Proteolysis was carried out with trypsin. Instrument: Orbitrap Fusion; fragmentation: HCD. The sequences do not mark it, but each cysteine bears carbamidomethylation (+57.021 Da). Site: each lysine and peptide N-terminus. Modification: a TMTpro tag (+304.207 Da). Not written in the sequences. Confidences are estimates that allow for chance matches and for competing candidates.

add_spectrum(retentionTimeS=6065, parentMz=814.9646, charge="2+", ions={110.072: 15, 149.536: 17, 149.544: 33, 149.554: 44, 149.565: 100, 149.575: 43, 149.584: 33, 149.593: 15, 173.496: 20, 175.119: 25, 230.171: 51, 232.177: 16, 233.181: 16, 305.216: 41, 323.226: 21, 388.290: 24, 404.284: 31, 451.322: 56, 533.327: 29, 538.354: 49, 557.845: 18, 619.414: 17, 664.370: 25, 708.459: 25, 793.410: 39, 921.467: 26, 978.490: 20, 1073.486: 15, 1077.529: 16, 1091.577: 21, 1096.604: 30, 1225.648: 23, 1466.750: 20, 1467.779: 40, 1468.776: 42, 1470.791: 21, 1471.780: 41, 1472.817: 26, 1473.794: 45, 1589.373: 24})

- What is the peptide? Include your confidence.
  1. VEMEQGLSK - almost certain, 99%

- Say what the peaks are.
  451.322 is y(1), 538.354 is y(2), 708.459 is y(4), 1096.604 is y(7), 1225.648 is y(8), 404.284 is b(1), 533.327 is b(2), 664.370 is b(3), 793.410 is b(4), 921.467 is b(5), 978.490 is b(6), 1091.577 is b(7), 305.216 is intact tag

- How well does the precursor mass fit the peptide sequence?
  The m/z calculates to 814.9623, so the error is +2.8 ppm.

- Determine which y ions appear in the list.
  y1, y2, y4, y7 and y8.